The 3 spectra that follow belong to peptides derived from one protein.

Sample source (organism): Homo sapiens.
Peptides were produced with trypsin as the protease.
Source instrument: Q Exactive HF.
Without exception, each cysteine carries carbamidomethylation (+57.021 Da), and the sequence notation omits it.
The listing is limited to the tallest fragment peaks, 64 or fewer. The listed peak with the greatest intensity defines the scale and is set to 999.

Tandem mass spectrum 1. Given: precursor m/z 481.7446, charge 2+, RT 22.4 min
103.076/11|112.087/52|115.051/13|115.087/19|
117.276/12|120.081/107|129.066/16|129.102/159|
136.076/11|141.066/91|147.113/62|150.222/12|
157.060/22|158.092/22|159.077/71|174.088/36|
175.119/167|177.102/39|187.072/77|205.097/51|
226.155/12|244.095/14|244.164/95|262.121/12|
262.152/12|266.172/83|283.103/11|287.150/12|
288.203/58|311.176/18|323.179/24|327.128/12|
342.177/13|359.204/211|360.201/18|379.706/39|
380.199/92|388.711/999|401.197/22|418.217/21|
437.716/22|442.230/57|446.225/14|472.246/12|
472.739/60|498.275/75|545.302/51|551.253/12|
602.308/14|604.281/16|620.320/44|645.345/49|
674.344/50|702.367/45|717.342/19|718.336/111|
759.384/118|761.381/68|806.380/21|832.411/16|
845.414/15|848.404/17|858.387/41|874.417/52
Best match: ADGGFRPSR 99%
Ion assignments: 388.711 y7^2+, 359.204 y3, 175.119 y1, 759.384 y7-17, 120.081 F immonium, 380.199 y7-17^2+, 187.072 b2, 498.275 y4-17, 159.077 a2, 472.739 precursor-18^2+, 874.417 y8-17, 112.087 R-17 immonium, 205.097 internal-GF, 645.345 y5-17, 702.367 y6-17, 177.102 internal-GF-28, 379.706 y7-18^2+, 323.179 y5-17^2+, 158.092 y1-17, 437.716 y8-17^2+, 418.217 internal-GGFR, 360.201 y6^2+, 604.281 b6, 244.095 b3, 446.225 y8^2+, 115.051 internal-GG, 342.177 y3-17, 262.152 y2, 283.103 b4-18

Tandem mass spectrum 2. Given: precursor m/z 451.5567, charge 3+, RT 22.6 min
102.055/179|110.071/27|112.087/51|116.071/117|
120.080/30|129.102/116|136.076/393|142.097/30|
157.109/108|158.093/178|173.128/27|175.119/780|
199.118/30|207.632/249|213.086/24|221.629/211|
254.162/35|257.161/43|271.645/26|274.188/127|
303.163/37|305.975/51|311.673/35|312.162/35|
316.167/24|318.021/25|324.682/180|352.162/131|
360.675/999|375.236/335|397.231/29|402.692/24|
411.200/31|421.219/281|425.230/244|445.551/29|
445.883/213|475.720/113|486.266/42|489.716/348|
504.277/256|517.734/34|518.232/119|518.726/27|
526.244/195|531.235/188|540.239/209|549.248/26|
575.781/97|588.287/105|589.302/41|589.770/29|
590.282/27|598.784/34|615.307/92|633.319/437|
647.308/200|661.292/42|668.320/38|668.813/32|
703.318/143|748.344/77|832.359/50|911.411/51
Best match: RREYDEETVR 99%
Ion assignments: 360.675 b5^2+, 175.119 y1, 633.319 y5, 136.076 Y immonium, 489.716 b7^2+, 375.236 y3, 504.277 y4, 425.230 b3-17, 445.883 precursor-17^3+, 221.629 b3^2+, 540.239 b8^2+, 531.235 b8-18^2+, 102.055 E immonium, 158.093 y1-17, 703.318 b5-17, 352.162 b5-17^2+, 274.188 y2, 157.109 b2^2+, 588.287 b4-17, 615.307 y5-18, 748.344 y6, 911.411 y7, 112.087 R-17 immonium, 832.359 b6-17, 257.161 y2-17, 486.266 y4-18, 303.163 b4^2+, 598.784 y9^2+, 445.551 precursor-18^3+, 589.770 b9^2+

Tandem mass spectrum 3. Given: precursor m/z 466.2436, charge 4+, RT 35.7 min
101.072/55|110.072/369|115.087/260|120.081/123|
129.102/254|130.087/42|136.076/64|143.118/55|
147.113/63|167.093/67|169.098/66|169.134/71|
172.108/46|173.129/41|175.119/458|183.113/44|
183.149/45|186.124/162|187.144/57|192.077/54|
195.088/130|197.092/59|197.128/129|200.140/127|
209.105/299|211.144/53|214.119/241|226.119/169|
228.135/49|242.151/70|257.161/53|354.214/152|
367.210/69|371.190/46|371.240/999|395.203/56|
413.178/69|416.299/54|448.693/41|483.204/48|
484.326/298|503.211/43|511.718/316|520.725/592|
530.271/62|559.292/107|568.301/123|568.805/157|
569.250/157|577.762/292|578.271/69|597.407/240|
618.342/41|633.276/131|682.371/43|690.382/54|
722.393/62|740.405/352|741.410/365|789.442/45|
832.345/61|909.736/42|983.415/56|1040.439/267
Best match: AHDERSEASGPQLLPVR 99%
Ion assignments: 371.240 y3, 520.725 b10^2+, 175.119 y1, 110.072 H immonium, 511.718 b10-18^2+, 209.105 b2, 484.326 y4, 1040.439 b10, 597.407 y5, 226.119 internal-PQ, 186.124 y3^2+, 569.250 b11^2+, 354.214 y3-17, 633.276 b12^2+, 197.128 internal-PV, 169.134 internal-PV-28, 242.151 internal-QL, 413.178 b7^2+, 983.415 b9, 101.072 Q immonium, 211.144 internal-LP, 257.161 y2-17, 483.204 b9-18^2+, 183.149 internal-LP-28, 618.342 y12-18^2+, 448.693 b8^2+

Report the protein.
NAD kinase 2, mitochondrial (NADK2, Q4G0N4).

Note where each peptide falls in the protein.
ADGGFRPSR (62-70), RREYDEETVR (141-150), AHDERSEASGPQLLPVR (257-273).

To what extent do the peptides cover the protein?
36 of 442 residues (8%).